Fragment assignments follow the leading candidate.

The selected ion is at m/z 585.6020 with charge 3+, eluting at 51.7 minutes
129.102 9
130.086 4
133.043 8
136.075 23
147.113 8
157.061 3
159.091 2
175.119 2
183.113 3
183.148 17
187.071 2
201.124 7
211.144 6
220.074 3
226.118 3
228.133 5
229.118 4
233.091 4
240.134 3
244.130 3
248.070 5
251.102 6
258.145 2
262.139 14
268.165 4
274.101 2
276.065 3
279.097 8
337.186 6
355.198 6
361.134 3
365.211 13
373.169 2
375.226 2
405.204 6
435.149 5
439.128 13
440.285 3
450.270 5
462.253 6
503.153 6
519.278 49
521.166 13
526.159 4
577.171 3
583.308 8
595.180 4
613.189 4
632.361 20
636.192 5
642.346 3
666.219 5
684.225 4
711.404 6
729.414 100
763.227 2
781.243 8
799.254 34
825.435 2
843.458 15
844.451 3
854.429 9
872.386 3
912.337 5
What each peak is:
147.113 y1 +K
262.139 y2 +D
375.226 y3 +I
462.253 y4 +S
519.278 y5 +G
632.361 y6 +I
729.414 y7 +P
365.211 y7²⁺
843.458 y8 +N
279.097 b2 +YD
439.128 b3 +C(+57.02)
526.159 b4 +S
613.189 b5 +S
684.225 b6 +A
799.254 b7 +D
912.337 b8 +I
129.102 y1-H2O
130.086 y1-NH3
244.130 y2-H2O
711.404 y7-H2O
825.435 y8-H2O
595.180 b5-H2O
666.219 b6-H2O
781.243 b7-H2O
251.102 a2
183.113 internal SI-H2O
183.148 internal PI-CO
187.071 internal AD
201.124 internal SI
211.144 internal PI
220.074 internal C(+57.02)S-CO
228.133 internal IN
229.118 internal DI
240.134 internal IGS-H2O
248.070 internal C(+57.02)S
258.145 internal IGS
268.165 internal PIG
274.101 internal SAD
276.065 internal DC(+57.02)
355.198 internal PIGS
361.134 internal SSAD
373.169 internal GSID
583.308 internal PIGSID
133.043 immonium C(cam)
136.075 immonium Y
Peptide: YDC(+57.02)SSADINPIGSIDK
Probability: 0.99
Other possibilities: nothing close
Elemental formula: C73H115N19O29S | Theoretical neutral mass: 1753.7829 Da | Precursor error: +0.7 ppm | Cleavages seen: 14 of 15 | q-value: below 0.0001 | Order not fixed by the main ion series: Y1-D2

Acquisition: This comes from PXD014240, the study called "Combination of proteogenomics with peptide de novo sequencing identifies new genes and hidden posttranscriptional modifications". Biological source: Sordaria macrospora. Sample conditions: strain: R19027 (wild type); genotype: wild type; genome: PRJNA391581; material: mycelium; time: 7 days; medium: BMM liquid medium; method: trypsin digestion, pH 8. Digestion of the proteins employed trypsin.